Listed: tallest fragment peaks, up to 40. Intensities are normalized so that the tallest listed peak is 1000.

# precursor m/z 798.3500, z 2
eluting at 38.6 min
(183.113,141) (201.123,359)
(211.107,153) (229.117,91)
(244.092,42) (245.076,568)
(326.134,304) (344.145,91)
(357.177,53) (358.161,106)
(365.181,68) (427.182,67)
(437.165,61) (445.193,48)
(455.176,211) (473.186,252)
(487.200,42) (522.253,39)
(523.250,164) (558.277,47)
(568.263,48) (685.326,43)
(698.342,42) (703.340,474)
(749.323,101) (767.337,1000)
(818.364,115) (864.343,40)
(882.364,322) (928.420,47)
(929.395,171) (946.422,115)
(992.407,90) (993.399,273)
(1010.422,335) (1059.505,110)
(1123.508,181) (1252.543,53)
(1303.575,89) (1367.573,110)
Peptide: EVDEIQDPM(+15.99)GTW(+31.99)K
Estimated probability: 0.90
PTMs: oxidation on M9 and dioxidation on W12
Chemical formula: C67H102N16O27S
Share of listed intensity explained: 89%
Bond coverage: 8 of 12
Precursor neutral mass: 1594.685 Da
Ion assignments:
* 201.123 = a2
* 211.107 = b2-H2O
* 229.117 = b2
* 244.092 = QD internal
* 245.076 = DE internal
* 326.134 = b3-H2O
* 344.145 = b3
* 357.177 = IQD internal
* 358.161 = DEI internal
* 365.181 = y2
* 445.193 = a4
* 455.176 = b4-H2O
* 473.186 = b4
* 523.250 = y4
* 568.263 = b5-H2O
* 703.340 = y6-CH4SO
* 749.323 = y6-H2O
* 767.337 = y6
* 818.364 = y7-CH4SO
* 882.364 = y7
* 946.422 = y8-CH4SO
* 992.407 = y8-H2O
* 993.399 = y8-NH3
* 1010.422 = y8
* 1059.505 = y9-CH4SO
* 1123.508 = y9
* 1252.543 = y10
* 1303.575 = y11-CH4SO
* 1367.573 = y11

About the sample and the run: In terms of species, the sample is from Sordaria macrospora. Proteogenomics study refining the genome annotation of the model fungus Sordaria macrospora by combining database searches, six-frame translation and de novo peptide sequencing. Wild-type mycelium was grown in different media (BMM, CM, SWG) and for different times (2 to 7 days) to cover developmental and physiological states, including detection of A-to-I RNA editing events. Proteins were subjected to digestion with trypsin.